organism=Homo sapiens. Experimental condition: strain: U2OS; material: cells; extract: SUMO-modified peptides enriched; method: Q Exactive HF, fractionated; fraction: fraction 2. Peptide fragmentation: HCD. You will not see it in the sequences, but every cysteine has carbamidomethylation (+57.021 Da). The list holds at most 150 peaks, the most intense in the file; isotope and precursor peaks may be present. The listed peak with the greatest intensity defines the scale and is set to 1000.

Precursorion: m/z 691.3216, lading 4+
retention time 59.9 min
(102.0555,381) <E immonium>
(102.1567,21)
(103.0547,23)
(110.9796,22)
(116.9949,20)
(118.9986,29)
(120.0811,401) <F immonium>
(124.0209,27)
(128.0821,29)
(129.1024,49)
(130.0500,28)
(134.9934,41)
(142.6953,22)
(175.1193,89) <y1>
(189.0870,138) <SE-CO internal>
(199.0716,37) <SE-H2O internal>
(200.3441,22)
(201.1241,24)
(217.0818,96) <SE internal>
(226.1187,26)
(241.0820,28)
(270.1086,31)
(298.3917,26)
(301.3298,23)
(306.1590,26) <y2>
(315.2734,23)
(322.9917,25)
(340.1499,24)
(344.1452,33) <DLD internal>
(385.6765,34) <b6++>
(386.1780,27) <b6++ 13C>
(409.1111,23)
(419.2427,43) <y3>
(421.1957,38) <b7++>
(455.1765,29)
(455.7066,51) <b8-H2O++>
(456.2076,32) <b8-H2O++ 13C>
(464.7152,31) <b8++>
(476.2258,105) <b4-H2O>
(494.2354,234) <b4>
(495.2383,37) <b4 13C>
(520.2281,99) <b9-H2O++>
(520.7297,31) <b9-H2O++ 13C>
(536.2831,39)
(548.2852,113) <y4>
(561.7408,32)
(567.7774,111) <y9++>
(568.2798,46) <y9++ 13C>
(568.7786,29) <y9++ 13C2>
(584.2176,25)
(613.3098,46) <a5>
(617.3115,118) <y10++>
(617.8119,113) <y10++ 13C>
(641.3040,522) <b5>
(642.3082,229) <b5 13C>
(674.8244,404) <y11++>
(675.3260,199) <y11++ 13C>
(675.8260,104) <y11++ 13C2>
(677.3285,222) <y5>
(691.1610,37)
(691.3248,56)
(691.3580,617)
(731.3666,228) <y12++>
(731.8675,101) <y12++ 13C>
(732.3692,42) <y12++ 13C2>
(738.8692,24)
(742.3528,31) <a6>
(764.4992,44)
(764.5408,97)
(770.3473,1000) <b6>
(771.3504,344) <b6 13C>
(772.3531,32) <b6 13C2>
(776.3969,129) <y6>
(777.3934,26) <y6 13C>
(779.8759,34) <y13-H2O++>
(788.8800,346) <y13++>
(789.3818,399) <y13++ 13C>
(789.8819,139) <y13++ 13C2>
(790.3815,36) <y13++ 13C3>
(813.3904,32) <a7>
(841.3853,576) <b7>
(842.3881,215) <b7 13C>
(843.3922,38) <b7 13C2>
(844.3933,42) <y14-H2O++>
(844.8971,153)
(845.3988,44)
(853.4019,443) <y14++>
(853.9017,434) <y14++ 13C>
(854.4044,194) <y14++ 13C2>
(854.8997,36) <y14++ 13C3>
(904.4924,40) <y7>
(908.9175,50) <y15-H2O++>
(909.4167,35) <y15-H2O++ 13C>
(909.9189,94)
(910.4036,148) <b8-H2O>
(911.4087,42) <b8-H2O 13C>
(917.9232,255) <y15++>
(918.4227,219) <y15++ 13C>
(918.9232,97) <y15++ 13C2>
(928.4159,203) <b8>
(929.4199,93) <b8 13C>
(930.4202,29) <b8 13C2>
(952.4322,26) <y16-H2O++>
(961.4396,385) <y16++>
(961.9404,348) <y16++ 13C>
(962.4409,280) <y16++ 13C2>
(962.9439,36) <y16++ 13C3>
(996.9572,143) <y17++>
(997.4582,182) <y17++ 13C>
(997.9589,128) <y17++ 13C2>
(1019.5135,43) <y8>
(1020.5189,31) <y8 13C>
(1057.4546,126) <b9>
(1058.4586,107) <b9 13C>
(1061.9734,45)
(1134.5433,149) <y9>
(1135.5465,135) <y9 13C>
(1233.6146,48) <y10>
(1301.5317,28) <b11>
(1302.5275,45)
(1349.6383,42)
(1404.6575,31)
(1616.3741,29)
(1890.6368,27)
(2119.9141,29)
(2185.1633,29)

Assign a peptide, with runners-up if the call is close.
RSYSFEASEEDLDVDDKVEELMR - very strong

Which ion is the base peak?
For m/z 770.3473, the assignment is b6: the first 6 residues (RSYSFE), charge 1+.

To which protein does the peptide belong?
Homeobox-containing protein 1 (HMBOX1, Q6NT76), residues 145 to 167.

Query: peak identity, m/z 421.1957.
m/z 421.1957, ion b7++, the first 7 residues (RSYSFEA), charge 2+.

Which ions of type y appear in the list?
y1, y2, y3, y4, y5, y6, y7, y8, y9, y10, y11, y12, y13, y14, y15, y16 and y17.